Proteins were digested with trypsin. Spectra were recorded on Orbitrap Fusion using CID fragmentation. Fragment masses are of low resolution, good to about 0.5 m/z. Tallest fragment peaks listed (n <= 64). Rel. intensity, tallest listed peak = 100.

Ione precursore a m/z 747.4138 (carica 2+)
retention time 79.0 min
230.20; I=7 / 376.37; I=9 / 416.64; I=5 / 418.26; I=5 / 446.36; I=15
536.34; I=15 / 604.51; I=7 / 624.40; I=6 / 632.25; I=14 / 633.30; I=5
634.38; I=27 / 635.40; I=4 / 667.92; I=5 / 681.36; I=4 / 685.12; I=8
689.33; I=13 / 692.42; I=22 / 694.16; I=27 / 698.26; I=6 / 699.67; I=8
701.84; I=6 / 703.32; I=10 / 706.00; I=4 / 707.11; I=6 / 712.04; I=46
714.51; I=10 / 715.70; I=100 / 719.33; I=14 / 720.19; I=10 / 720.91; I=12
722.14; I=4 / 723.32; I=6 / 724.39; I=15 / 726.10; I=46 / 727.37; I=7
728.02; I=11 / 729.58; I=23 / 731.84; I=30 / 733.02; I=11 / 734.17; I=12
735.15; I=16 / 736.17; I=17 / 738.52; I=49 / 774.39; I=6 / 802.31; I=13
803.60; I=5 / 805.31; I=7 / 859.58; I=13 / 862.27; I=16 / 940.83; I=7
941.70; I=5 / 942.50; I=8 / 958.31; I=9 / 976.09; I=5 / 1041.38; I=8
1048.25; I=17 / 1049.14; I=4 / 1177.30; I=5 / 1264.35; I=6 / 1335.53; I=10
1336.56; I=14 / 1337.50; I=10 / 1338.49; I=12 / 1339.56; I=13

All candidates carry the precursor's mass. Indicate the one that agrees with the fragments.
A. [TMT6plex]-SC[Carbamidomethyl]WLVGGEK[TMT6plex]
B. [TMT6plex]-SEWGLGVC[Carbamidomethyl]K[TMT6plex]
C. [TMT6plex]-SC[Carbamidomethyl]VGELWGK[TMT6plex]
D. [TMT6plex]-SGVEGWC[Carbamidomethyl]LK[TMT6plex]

The peptide is [TMT6plex]-SEWGLGVC[Carbamidomethyl]K[TMT6plex] (B). Matched b and y ions: 3 for A, 14 for B, 3 for C and 4 for D.

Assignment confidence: 0.99
Interpreted peaks:
ion	m/z
y(1) +K[TMT6plex]	376.37
y(2) +C[Carbamidomethyl]	536.34
y(4) +GV	692.42
y(5) +L	805.31
y(6) +G	862.27
b(2) +[TMT6plex]-SE	446.36
b(3) +W	632.25
b(4) +G	689.33
b(5) +L	802.31
b(6) +G	859.58
b(7) +V	958.31
a(2)	418.26
a(3)	604.51
a(5)	774.39
precursor-H2O(2+)	738.52
b(3) 13C	633.30